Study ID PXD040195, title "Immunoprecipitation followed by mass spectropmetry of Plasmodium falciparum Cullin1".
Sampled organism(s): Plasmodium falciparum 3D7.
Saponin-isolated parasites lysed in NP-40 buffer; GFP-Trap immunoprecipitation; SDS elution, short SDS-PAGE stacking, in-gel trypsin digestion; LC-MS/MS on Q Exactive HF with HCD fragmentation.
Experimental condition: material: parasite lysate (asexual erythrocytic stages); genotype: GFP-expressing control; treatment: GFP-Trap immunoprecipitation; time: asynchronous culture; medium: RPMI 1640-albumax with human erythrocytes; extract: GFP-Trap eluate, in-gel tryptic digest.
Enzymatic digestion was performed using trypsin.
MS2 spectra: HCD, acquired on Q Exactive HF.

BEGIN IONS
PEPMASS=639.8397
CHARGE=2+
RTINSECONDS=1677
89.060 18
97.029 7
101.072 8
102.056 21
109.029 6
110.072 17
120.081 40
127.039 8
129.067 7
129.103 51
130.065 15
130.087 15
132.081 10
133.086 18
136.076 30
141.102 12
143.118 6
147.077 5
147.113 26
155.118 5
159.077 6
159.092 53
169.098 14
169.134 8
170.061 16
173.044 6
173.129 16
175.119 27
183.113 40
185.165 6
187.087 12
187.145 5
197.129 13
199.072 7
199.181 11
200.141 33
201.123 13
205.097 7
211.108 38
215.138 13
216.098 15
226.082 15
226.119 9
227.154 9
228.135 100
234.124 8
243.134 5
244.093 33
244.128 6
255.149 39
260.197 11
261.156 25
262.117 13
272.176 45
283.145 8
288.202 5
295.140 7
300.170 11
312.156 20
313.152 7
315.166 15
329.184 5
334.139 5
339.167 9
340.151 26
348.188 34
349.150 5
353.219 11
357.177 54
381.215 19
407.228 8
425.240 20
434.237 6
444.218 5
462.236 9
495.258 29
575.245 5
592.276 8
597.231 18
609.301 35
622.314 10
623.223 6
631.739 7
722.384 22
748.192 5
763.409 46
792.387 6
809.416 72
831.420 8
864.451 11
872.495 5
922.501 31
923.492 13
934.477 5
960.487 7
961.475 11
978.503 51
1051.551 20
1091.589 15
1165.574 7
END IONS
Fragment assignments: 102.056 (immonium E); 120.081 (immonium F); 129.103 (y1-H2O); 130.087 (y1-NH3); 147.113 (y1); 200.141 (a2); 211.108 (b2-NH3); 228.135 (b2); 244.128 (y2-NH3); 261.156 (y2); 315.166 (internal-SLN); 329.184 (a3); 339.167 (b3-H2O); 340.151 (b3-NH3); 348.188 (y3); 349.150 (internal-NFS); 357.177 (b3); 462.236 (internal-SLNF); 495.258 (y4); 592.276 (y5-NH3); 609.301 (y5); 722.384 (y6); 792.387 (y7-NH3); 809.416 (y7); 922.501 (y8); 1051.551 (y9)
Call: LNELSLNFSNK (99%)
Modified residues: none | Molecular formula: C56H91N15O19 | Calculated monoisotopic mass: 1277.6616 Da | Precursor mass error: +2.6 ppm | Explained intensity: 42% | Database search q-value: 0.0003 | Protein: T-complex protein 1 subunit eta (MAL3P3.6, O77323) | Position in protein: 138-148 | Protein's organism: Plasmodium falciparum | Residues the ladder does not order: L1-N2